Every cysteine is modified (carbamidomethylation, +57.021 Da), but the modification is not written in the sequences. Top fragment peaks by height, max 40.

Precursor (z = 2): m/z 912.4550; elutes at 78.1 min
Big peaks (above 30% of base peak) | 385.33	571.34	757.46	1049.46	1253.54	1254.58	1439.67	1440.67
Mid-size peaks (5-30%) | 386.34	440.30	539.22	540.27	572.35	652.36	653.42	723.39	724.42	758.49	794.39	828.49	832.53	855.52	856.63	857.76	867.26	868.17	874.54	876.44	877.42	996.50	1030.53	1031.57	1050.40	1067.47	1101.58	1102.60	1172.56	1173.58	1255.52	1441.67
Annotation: 571.34 [y4], 1253.54 [b12], 385.33 [y3], 1049.46 [b11-H2O], 1254.58 [b12 isotope], 1439.67 [b13], 757.46 [y5], 652.36 [b6], 572.35 [y4 isotope], 723.39 [b7], 1101.58 [y9], 539.22 [b5], 1172.56 [y10], 1030.53 [y8], 1050.40 [b11-H2O isotope], 794.39 [b8], 1067.47 [b11], 758.49 [y5 isotope], 1031.57 [y8 isotope], 1102.60 [y9 isotope], 1173.58 [y10 isotope], 828.49 [y6], 540.27 [b5 isotope], 386.34 [y3 isotope], 653.42 [b6 isotope], 724.42 [b7 isotope], 996.50 [b10], 440.30 [b4]
Possible identities:
- [Gln->pyro-Glu]-QAEQVLAADSAWWPLR 0.99
Mods: cyclisation to pyroglutamate on the N-terminus | Formula: C84H122N22O24 | Precursor error: -2.6 ppm | Intensity explained: 82% | Cleavages seen: 9 of 15 | Organism: Pseudomonas putida | Observed mass: 1822.895 Da | Order taken from the database: Q1-Q4, D9-S10, P14-R16

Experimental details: The sample under study is from Pseudomonas putida KT2440. Protease: trypsin. Spectra were recorded on LTQ Orbitrap Velos using CID fragmentation. Fragments were measured at unit resolution, so match them within 0.5 m/z.